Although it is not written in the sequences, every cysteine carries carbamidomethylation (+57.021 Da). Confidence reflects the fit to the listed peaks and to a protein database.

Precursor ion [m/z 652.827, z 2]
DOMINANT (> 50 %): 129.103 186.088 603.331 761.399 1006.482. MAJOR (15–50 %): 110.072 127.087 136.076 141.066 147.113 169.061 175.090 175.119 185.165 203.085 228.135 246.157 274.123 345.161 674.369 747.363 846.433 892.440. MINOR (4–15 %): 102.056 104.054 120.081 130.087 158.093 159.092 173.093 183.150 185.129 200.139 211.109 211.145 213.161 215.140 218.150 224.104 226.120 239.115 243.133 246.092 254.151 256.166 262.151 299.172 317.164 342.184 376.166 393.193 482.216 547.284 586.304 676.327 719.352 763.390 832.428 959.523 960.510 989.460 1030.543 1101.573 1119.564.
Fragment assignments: y1+ +R at 175.119, y2+ +S at 262.151, y3+ +M at 393.193, y5+ +PI at 603.331, y6+ +A at 674.369, y7+ +S at 761.399, y8+ +M at 892.440, y9+ +N at 1006.482, y10+ +I at 1119.564, b2+ +AN at 186.088, b3+ +I at 299.172, y3-NH3+ at 376.166, y5-NH3+ at 586.304, y9-NH3+ at 989.460, b2-NH3+ at 169.061, a2+ at 158.093, PI-CO internal at 183.150, NI-CO internal at 200.139, PI internal at 211.145, NI internal at 228.135, NM internal at 246.092, PIM internal at 342.184, imm(M) at 104.054
Best match: ANINMSAPIMSR (prob. 99%)
Explained intensity: 47%; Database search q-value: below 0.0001; Protein match: DNA replication licensing factor MCM6 (NCU05194, Q7S9D8); Order taken from the database: A1-N2, P8-I9

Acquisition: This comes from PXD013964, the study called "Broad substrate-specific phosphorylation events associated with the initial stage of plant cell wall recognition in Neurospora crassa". Sample organism: Neurospora crassa. Sample conditions: strain: FGSC 2489; genotype: wild type; medium: Vogel's salts, pre-grown on 2% sucrose; treatment: cellobiose; dose: 0.5%; time: 2 minute. Enzyme: trypsin. The experiment used Q Exactive as its mass spectrometer.